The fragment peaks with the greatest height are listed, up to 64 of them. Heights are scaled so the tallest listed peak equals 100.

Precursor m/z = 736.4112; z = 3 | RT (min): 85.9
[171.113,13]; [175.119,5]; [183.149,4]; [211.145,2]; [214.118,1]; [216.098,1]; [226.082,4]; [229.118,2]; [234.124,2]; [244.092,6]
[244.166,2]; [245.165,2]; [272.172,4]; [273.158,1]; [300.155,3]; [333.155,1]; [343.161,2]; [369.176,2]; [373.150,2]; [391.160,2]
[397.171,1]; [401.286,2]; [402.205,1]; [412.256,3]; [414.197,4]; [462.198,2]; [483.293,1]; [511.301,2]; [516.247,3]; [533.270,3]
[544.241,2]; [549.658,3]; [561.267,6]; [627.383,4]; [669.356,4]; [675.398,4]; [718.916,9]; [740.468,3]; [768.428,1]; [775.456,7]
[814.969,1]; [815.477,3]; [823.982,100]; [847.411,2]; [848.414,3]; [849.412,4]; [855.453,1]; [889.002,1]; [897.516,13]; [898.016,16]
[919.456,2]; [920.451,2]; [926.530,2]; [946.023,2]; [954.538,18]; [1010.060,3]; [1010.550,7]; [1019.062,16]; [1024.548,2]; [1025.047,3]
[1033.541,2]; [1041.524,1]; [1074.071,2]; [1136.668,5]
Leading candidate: AVENFPISGRPIGEIPELIR
Match confidence: 99%
Alternative assignments: n/a
Chemical formula: C100H163N27O29; Monoisotopic mass: 2206.2110 Da; Protein: Aspartate ammonia-lyase (Pden_0939, A1B0K6); Protein's organism: Paracoccus denitrificans; Precursor neutral mass: 2206.212 Da; Residues the ladder does not order: A1-V2, G9-R10, P11-I12, G13-E14, P16-E17
Interpreted peaks: 175.119 = y_1 | 401.286 = y_3 | 627.383 = y_5 | 740.468 = y_6 | 926.530 = y_8 | 1136.668 = y_10 | 675.398 = y_12++ | 718.916 = y_13++ | 775.456 = y_14++ | 823.982 = y_15++ | 897.516 = y_16++ | 954.538 = y_17++ | 1019.062 = y_18++ | 171.113 = b_2 | 300.155 = b_3 | 414.197 = b_4 | 561.267 = b_5 | 511.301 = y_9-H2O++ | 814.969 = y_15-H2O++ | 815.477 = y_15-NH3++ | 889.002 = y_16-NH3++ | 946.023 = y_17-NH3++ | 1010.060 = y_18-H2O++ | 1010.550 = y_18-NH3++ | 397.171 = b_4-NH3 | 544.241 = b_5-NH3 | 533.270 = a_5 | 183.149 = int PI-CO | 211.145 = int PI | 216.098 = int EN-CO | 226.082 = int EN-H2O | 229.118 = int VE | 244.092 = int EN | 343.161 = int VEN | 373.150 = int ENF-H2O | 391.160 = int ENF | 898.016 = y_16++ isotope

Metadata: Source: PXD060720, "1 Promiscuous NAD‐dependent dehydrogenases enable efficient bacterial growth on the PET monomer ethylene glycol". The biological material was derived from Paracoccus denitrificans SD1. Experimental condition: material: cells. Digestion enzyme: trypsin. Data were collected with HCD fragmentation on Orbitrap Exploris 480.